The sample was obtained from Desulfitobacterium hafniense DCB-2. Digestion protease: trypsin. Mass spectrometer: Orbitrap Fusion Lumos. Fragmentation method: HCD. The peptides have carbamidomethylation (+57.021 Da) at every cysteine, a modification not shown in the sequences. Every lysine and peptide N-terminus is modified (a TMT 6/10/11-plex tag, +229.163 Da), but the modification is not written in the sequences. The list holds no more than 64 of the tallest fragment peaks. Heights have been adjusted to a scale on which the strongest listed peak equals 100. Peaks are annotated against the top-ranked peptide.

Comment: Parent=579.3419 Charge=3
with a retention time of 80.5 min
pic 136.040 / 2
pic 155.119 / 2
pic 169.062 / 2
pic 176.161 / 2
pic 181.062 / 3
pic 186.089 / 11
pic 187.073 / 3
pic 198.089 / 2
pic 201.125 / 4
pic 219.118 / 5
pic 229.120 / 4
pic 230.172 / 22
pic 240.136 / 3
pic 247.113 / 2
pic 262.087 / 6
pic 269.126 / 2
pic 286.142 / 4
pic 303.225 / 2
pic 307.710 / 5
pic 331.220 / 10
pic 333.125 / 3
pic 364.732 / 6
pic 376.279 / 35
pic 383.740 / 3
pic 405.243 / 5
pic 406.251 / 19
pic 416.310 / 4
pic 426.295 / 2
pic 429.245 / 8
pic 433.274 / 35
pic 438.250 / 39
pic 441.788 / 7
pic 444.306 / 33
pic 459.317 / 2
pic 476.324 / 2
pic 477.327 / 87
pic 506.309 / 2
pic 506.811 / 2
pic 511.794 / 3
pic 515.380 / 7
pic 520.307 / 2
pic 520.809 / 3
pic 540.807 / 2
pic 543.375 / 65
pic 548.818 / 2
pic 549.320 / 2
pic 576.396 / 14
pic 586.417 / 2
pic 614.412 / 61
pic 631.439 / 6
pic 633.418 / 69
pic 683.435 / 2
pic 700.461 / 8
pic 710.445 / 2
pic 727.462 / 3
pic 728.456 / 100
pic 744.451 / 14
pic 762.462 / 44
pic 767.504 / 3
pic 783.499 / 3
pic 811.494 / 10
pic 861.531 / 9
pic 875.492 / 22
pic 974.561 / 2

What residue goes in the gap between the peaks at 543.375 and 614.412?
The spacing comes out at 71.037. That corresponds to alanine (A), residue mass 71.037.

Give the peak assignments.
y1+ +K = 376.279; y2+ +T = 477.327; y3+ +V = 576.396; y4+ +G = 633.418; y5+ +E = 762.462; y6+ +V = 861.531; b1+ +T = 331.220; b2+ +L = 444.306; b3+ +V = 543.375; b4+ +A = 614.412; b5+ +N = 728.456; b6+ +M[+15.9949] = 875.492; b7+ +V = 974.561; y2-H2O+ = 459.317; y5-H2O+ = 744.451; b2-H2O+ = 426.295; b5-H2O+ = 710.445; b6-CH4SO+ = 811.494; a1+ = 303.225; a2+ = 416.310; a3+ = 515.380; a4+ = 586.417; a5+ = 700.461; internal EG-H2O = 169.062; internal AN = 186.089; internal EG = 187.073; internal VT = 201.125; internal M[+15.9949]V-CO = 219.118; internal VE = 229.120; internal M[+15.9949]V = 247.113; internal NM[+15.9949] = 262.087; internal VEG = 286.142; internal ANM[+15.9949] = 333.125; whole tag = 230.172

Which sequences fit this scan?
TLVANM[+15.9949]VEGVTK
Certainty: confident, 99%

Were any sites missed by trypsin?
Missed sites: 0.

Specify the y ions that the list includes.
y1, y2, y3, y4, y5 and y6.

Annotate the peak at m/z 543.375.
The annotation at m/z 543.375 is b3+, which stands for the first 3 residues (TLV), charge 1+.

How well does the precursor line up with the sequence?
theoretical_mz=579.3391; error=+4.8 ppm.